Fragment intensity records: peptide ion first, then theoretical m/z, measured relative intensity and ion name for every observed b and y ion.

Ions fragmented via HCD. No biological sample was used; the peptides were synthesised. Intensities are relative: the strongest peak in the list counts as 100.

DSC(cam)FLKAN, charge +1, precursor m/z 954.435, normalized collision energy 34
m/z = 133.061 | int = 2 | annotation = y1
m/z = 203.066 | int = 6 | annotation = b2
m/z = 204.098 | int = 2 | annotation = y2
m/z = 332.193 | int = 52 | annotation = y3
m/z = 363.097 | int = 100 | annotation = b3
m/z = 445.277 | int = 13 | annotation = y4
m/z = 510.165 | int = 44 | annotation = b4
m/z = 592.345 | int = 4 | annotation = y5
m/z = 623.249 | int = 14 | annotation = b5
m/z = 751.344 | int = 1 | annotation = b6
m/z = 752.376 | int = 1 | annotation = y6
m/z = 822.381 | int = 27 | annotation = b7
m/z = 839.408 | int = 2 | annotation = y7

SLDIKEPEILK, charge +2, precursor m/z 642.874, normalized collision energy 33
m/z = 147.113 | int = 48 | annotation = y1
m/z = 201.123 | int = 55 | annotation = b2
m/z = 260.197 | int = 37 | annotation = y2
m/z = 316.150 | int = 100 | annotation = b3
m/z = 373.281 | int = 13 | annotation = y3
m/z = 428.761 | int = 18 | annotation = y7(2+)
m/z = 429.234 | int = 11 | annotation = b4
m/z = 456.737 | int = 2 | annotation = b8(2+)
m/z = 485.303 | int = 24 | annotation = y8(2+)
m/z = 502.324 | int = 2 | annotation = y4
m/z = 513.279 | int = 1 | annotation = b9(2+)
m/z = 542.816 | int = 33 | annotation = y9(2+)
m/z = 557.329 | int = 3 | annotation = b5
m/z = 599.376 | int = 65 | annotation = y5
m/z = 686.372 | int = 22 | annotation = b6
m/z = 728.419 | int = 40 | annotation = y6
m/z = 783.425 | int = 1 | annotation = b7
m/z = 856.514 | int = 65 | annotation = y7
m/z = 912.467 | int = 19 | annotation = b8
m/z = 969.598 | int = 19 | annotation = y8
m/z = 1025.551 | int = 18 | annotation = b9
m/z = 1084.625 | int = 32 | annotation = y9
m/z = 1138.635 | int = 7 | annotation = b10

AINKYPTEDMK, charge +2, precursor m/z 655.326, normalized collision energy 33
m/z = 147.113 | int = 32 | annotation = y1
m/z = 185.128 | int = 26 | annotation = b2
m/z = 278.153 | int = 43 | annotation = y2
m/z = 299.171 | int = 13 | annotation = b3
m/z = 393.180 | int = 11 | annotation = y3
m/z = 427.266 | int = 11 | annotation = b4
m/z = 506.244 | int = 5 | annotation = y8(2+)
m/z = 522.223 | int = 7 | annotation = y4
m/z = 563.266 | int = 14 | annotation = y9(2+)
m/z = 590.330 | int = 46 | annotation = b5
m/z = 619.808 | int = 3 | annotation = y10(2+)
m/z = 623.271 | int = 10 | annotation = y5
m/z = 720.323 | int = 100 | annotation = y6
m/z = 883.387 | int = 56 | annotation = y7
m/z = 1011.482 | int = 15 | annotation = y8
m/z = 1032.500 | int = 7 | annotation = b9
m/z = 1125.525 | int = 20 | annotation = y9
m/z = 1163.540 | int = 2 | annotation = b10

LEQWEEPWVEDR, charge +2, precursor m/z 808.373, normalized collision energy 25
m/z = 175.119 | int = 6 | annotation = y1
m/z = 243.134 | int = 22 | annotation = b2
m/z = 290.146 | int = 8 | annotation = y2
m/z = 371.193 | int = 39 | annotation = b3
m/z = 401.198 | int = 5 | annotation = y6(2+)
m/z = 419.188 | int = 21 | annotation = y3
m/z = 465.719 | int = 1 | annotation = y7(2+)
m/z = 518.257 | int = 10 | annotation = y4
m/z = 557.272 | int = 10 | annotation = b4
m/z = 623.280 | int = 3 | annotation = y9(2+)
m/z = 686.314 | int = 11 | annotation = b5
m/z = 687.310 | int = 20 | annotation = y10(2+)
m/z = 704.336 | int = 7 | annotation = y5
m/z = 751.831 | int = 2 | annotation = y11(2+)
m/z = 801.389 | int = 100 | annotation = y6
m/z = 815.357 | int = 12 | annotation = b6
m/z = 912.410 | int = 5 | annotation = b7
m/z = 930.432 | int = 45 | annotation = y7
m/z = 1059.474 | int = 51 | annotation = y8
m/z = 1098.489 | int = 2 | annotation = b8
m/z = 1197.557 | int = 4 | annotation = b9
m/z = 1245.553 | int = 55 | annotation = y9
m/z = 1326.600 | int = 1 | annotation = b10
m/z = 1373.612 | int = 9 | annotation = y10
m/z = 1502.655 | int = 1 | annotation = y11

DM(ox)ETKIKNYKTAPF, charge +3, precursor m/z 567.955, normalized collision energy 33
m/z = 166.086 | int = 6 | annotation = y1
m/z = 263.070 | int = 17 | annotation = b2
m/z = 263.139 | int = 100 | annotation = y2
m/z = 311.131 | int = 1 | annotation = b5(2+)
m/z = 334.176 | int = 6 | annotation = y3
m/z = 363.695 | int = 1 | annotation = y6(2+)
m/z = 392.112 | int = 5 | annotation = b3
m/z = 420.716 | int = 1 | annotation = y7(2+)
m/z = 431.721 | int = 1 | annotation = b7(2+)
m/z = 435.224 | int = 1 | annotation = y4
m/z = 484.764 | int = 4 | annotation = y8(2+)
m/z = 488.742 | int = 2 | annotation = b8(2+)
m/z = 493.160 | int = 4 | annotation = b4
m/z = 563.319 | int = 5 | annotation = y5
m/z = 570.274 | int = 1 | annotation = b9(2+)
m/z = 605.353 | int = 3 | annotation = y10(2+)
m/z = 634.321 | int = 2 | annotation = b10(2+)
m/z = 655.877 | int = 7 | annotation = y11(2+)
m/z = 684.845 | int = 1 | annotation = b11(2+)
m/z = 720.398 | int = 14 | annotation = y12(2+)
m/z = 726.382 | int = 3 | annotation = y6
m/z = 734.339 | int = 3 | annotation = b6
m/z = 793.916 | int = 1 | annotation = y13(2+)
m/z = 840.425 | int = 3 | annotation = y7
m/z = 862.434 | int = 1 | annotation = b7
m/z = 968.520 | int = 2 | annotation = y8
m/z = 976.477 | int = 1 | annotation = b8
m/z = 1081.604 | int = 1 | annotation = y9
m/z = 1139.540 | int = 1 | annotation = b9